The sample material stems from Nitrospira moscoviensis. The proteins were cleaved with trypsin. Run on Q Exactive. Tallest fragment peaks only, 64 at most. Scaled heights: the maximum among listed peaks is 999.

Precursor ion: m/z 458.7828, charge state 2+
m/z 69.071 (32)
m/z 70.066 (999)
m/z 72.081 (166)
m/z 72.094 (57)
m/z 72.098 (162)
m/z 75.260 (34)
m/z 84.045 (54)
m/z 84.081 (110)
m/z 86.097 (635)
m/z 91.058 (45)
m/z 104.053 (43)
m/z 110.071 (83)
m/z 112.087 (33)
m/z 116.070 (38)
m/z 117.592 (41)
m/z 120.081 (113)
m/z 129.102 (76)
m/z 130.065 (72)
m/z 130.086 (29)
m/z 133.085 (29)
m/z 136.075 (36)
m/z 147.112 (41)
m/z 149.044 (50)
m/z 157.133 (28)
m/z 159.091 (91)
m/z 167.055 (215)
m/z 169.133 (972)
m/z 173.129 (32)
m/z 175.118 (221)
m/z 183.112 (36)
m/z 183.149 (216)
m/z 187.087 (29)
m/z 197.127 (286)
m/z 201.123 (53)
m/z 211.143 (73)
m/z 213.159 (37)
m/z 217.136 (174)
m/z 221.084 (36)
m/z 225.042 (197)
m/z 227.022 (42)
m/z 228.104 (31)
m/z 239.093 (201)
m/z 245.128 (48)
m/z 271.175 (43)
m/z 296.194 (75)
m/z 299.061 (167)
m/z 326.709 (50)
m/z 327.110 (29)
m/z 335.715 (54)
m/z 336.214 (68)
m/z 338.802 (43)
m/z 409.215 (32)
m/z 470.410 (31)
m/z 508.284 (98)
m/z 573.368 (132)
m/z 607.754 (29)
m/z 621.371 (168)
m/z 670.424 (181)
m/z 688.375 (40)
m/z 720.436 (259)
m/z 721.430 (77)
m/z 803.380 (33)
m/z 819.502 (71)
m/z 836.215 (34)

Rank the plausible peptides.
PVVLVFSR [99%]

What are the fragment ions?
70.066 is imm(P) | 72.081 is imm(V) | 86.097 is imm(L/I) | 112.087 is imm(R-NH3) | 120.081 is imm(F) | 169.133 is a2 | 175.118 is y1 | 197.127 is b2 | 213.159 is internal VL | 296.194 is b3 | 409.215 is y3 | 508.284 is y4 | 621.371 is y5 | 720.436 is y6 | 819.502 is y7

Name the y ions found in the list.
y1, y3, y4, y5, y6 and y7.

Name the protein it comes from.
Putative Glycosyl transferase, group 1 (NITMOv2_3491, A0A0K2GG01), residues 2 to 9.

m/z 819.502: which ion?
The ion at m/z 819.502 is y7, corresponding to the last 7 residues (VVLVFSR), charge 1+.

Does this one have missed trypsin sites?
No missed cleavages.